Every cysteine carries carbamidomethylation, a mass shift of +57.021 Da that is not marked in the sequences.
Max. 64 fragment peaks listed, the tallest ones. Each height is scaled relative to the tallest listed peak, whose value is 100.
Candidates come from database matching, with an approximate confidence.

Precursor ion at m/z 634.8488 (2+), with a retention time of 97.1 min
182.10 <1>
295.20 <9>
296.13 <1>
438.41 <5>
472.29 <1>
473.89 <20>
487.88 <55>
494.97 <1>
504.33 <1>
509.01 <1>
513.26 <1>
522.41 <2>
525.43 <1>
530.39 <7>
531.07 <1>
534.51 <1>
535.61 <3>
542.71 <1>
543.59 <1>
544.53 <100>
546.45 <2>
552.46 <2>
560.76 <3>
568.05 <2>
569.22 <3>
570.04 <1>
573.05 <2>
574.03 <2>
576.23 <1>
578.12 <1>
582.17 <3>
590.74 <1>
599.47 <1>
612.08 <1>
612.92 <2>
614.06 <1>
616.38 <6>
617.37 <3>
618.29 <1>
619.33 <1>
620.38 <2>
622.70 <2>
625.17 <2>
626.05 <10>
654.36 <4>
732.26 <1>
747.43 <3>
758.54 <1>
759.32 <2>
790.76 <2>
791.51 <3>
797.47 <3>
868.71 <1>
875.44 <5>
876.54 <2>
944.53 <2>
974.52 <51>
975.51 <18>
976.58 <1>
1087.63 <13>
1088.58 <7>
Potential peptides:
1. AITDAFQKVIY (0.99)
Modifications: none | Monoisotopic mass: 1267.6812 Da | Precursor error: +1.4 ppm | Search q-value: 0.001 | Protein: Collagen alpha-1(XV) chain (COL15A1, P39059)
Identified fragments: 295.20 y(2); 438.41 b(8)++; 487.88 b(9)++; 544.53 b(10)++; 626.05 precursor-H2O++; 747.43 b(7); 797.47 y(6); 875.44 b(8); 876.54 b(8) isotope; 974.52 b(9); 975.51 b(9) isotope; 1087.63 b(10); 1088.58 b(10) isotope

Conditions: The sample was obtained from Homo sapiens. Sample conditions: method: Orbitrap Fusion Lumos, chymotrypsin digest, CID. The enzyme used for digestion was chymotrypsin. Fragmentation = CID. MS2 resolution: low (0.5 m/z tolerance).